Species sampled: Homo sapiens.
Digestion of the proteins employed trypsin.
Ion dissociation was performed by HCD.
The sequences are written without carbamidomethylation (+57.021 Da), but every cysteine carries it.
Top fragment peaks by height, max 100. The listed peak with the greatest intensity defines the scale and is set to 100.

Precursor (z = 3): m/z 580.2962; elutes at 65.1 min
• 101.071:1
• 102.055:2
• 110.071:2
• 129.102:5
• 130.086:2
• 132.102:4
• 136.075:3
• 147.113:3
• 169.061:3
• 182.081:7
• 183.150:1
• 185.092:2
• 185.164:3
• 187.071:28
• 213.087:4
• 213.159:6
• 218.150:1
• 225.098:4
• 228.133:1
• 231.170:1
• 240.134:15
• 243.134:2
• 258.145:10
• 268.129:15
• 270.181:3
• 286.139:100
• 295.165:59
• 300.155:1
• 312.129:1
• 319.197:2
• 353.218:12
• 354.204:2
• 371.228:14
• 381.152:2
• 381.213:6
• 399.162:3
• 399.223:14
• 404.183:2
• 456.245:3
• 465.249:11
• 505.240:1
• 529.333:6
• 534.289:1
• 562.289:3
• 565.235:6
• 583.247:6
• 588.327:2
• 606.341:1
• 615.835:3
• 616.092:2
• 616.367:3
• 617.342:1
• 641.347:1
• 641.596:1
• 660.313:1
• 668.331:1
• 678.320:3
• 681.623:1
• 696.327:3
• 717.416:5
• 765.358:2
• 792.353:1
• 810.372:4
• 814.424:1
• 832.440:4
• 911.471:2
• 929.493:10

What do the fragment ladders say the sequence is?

The precursor has m/z 580.2962 and charge 3+, which gives a neutral mass of 1737.867 Da.

Reading the y ions from the C-terminus, with water plus a proton (19.018) as the start:
y1 147.113: +128.095 = K
y2 218.150: +71.037 = A
y3 319.197: +101.047 = T
y5 529.333: +210.136 = possibly L/I + P (order not shown)
y6 616.367: +87.034 = S
y7 717.416: +101.049 = T
y8 832.440: +115.024 = D
y9 929.493: +97.053 = P
The whole peptide (MH+) lies 809.38 above the last y ion, matching a gap, left open

b series, read from the N-terminus, starting from a proton (1.007):
b2 225.098: +224.091 = possibly H + S (order not shown)
b3 312.129: +87.031 = S
b4 399.162: +87.033 = S
b6 583.247: +184.085 = possibly P + S (order not shown)
b7 696.327: +113.080 = L/I
b8 810.372: +114.045 = N

What the steps support is [gap 224.091]SS[gap 184.085]LNPDTS[gap 210.136]TAK; they leave the rest open. Any L could be I.

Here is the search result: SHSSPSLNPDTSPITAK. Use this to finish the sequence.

224.091: SH, 224.091 by calculation
184.085: PS, 184.085 by calculation
210.136: PI, 210.137 by calculation
The peptide's calculated mass is 1737.853 Da.

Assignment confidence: probable
Fragment matches: 147.113 [y1+], 218.150 [y2+], 319.197 [y3+], 529.333 [y5+], 616.367 [y6+], 717.416 [y7+], 832.440 [y8+], 929.493 [y9+], 465.249 [y9++], 225.098 [b2+], 312.129 [b3+], 399.162 [b4+], 583.247 [b6+], 696.327 [b7+], 810.372 [b8+], 129.102 [y1-H2O+], 130.086 [y1-NH3+], 814.424 [y8-H2O+], 456.245 [y9-H2O++], 381.152 [b4-H2O+], 565.235 [b6-H2O+], 678.320 [b7-H2O+], 668.331 [a7+], 268.129 [int(TSP-H2O)], 286.139 [int(TSP)], 399.223 [int(TSPI)], 110.071 [imm. H]